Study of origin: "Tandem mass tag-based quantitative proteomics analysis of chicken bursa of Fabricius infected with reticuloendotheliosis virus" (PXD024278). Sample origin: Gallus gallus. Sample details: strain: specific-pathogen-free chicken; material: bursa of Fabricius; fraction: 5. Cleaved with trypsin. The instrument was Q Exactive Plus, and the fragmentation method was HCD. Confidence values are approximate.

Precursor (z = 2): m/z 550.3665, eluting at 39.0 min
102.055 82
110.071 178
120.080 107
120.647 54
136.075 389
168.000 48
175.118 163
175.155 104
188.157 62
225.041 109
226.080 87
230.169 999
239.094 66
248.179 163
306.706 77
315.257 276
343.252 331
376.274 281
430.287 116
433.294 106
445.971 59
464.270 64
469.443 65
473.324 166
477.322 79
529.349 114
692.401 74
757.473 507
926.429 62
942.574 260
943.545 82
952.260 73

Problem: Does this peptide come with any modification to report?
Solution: The answer is yes: a TMT 6/10/11-plex tag on the N-terminus and a TMT 6/10/11-plex tag on K7.

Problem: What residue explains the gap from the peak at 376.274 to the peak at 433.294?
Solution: The difference is 57.020, which corresponds to glycine (G), residue mass 57.021.

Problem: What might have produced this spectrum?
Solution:
* (+229.16)-IGPIGGK(+229.16), 90%

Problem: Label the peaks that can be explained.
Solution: 230.169 = whole tag, 315.257 = a1, 343.252 = b1, 376.274 = y1, 433.294 = y2, 757.473 = y6